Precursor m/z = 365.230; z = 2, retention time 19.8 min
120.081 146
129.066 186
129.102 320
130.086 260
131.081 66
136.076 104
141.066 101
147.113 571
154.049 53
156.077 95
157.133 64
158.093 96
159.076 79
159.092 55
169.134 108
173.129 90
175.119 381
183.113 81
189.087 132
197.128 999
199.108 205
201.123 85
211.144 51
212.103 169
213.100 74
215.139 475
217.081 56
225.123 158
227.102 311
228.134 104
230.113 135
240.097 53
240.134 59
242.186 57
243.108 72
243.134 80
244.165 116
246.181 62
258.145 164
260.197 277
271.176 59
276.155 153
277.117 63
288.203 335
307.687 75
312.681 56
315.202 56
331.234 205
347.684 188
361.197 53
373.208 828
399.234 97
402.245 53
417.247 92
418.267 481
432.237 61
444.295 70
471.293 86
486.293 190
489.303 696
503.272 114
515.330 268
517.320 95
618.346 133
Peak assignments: 129.102: y1-H2O, 130.086: y1-NH3, 147.113: y1, 173.129: a2, 183.113: b2-H2O, 201.123: b2, 244.165: y2, 373.208: b4, 486.293: b5
Best match: ISATIPK (prob. 30%); or LSATIPK (prob. 15%)

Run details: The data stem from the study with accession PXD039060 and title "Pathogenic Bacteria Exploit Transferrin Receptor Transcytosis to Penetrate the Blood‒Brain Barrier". Taxon: Homo sapiens. Peptides were produced with trypsin as the protease. Instrument: Q Exactive HF, HCD.